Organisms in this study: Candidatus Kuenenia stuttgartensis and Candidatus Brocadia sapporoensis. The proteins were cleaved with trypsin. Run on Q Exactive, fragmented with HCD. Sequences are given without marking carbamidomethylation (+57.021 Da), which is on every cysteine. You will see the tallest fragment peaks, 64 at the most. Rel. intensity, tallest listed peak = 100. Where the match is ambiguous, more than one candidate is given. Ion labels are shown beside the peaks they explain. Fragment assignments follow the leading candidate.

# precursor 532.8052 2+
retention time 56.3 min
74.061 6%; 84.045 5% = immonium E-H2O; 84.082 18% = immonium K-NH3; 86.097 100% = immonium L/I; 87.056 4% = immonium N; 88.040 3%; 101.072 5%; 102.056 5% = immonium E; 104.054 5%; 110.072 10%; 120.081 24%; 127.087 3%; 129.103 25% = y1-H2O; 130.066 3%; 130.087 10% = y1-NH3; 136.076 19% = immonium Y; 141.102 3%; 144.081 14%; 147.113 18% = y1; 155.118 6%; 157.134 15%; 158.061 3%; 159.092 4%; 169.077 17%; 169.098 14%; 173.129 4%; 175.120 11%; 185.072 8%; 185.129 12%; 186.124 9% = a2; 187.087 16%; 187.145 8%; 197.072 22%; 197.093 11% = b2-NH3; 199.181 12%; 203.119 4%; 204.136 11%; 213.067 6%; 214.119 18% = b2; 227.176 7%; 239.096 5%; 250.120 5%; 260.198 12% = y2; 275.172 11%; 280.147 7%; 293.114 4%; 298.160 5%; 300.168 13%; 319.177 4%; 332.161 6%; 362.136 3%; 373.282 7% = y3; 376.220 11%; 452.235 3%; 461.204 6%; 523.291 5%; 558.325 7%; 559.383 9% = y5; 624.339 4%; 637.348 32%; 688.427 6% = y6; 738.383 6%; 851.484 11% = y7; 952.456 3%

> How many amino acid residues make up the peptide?
A total of 9 residues.

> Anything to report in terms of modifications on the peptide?
Nope.

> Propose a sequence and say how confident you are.
1. VNYESVILK 0.99